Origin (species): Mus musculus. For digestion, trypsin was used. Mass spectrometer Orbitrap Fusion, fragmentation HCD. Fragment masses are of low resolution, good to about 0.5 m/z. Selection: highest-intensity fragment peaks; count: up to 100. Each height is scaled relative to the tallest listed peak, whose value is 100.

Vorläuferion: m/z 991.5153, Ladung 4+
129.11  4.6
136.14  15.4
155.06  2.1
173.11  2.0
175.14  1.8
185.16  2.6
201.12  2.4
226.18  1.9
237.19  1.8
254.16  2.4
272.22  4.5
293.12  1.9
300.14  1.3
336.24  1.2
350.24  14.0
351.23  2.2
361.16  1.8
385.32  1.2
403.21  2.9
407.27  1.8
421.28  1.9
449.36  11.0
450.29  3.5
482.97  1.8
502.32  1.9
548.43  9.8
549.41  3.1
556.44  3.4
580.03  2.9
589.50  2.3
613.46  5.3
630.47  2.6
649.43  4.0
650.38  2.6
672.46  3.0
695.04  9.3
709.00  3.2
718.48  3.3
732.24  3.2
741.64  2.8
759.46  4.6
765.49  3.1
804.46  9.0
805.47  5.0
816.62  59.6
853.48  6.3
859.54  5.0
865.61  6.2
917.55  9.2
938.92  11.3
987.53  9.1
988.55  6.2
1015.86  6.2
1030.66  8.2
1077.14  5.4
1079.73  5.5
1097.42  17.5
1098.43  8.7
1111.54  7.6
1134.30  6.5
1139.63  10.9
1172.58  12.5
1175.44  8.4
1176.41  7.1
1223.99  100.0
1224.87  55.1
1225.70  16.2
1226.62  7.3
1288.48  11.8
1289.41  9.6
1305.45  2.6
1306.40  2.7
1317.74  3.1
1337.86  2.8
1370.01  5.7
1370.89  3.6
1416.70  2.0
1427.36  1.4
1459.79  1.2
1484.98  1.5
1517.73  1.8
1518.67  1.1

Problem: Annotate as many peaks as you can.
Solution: 175.14 y1 | 272.22 y2 | 403.21 y3 | 502.32 y4 | 804.46 y7 | 917.55 y8 | 1030.66 y9 | 580.03 y10 2+ | 630.47 y11 2+ | 1015.86 y18 2+ | 1097.42 y19 2+ | 1175.44 y21 2+ | 1223.99 y22 2+ | 816.62 y22 3+ | 1288.48 y23 2+ | 1370.01 y24 2+ | 1139.63 y30 3+ | 1172.58 y31 3+ | 350.24 b3 | 449.36 b4 | 548.43 b5 | 649.43 b6 | 865.61 b8 | 1111.54 b10 | 556.44 b10 2+ | 613.46 b11 2+ | 695.04 b12 2+ | 1517.73 b13 | 254.16 y2-H2O | 718.48 b7-H2O | 185.16 a2 | 136.14 Y immonium | 351.23 b3 13C | 450.29 b4 13C | 549.41 b5 13C | 805.47 y7 13C | 1518.67 b13 13C

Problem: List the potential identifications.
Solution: VIHVVTSEMDNYEPGVYTEKVLEATKLLSNTVMPR (99%)

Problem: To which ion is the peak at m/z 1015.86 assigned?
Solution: Ion: y18 2+. m/z: 1015.86. Corresponds to the last 18 residues (TEKVLEATKLLSNTVMPR), charge 2+.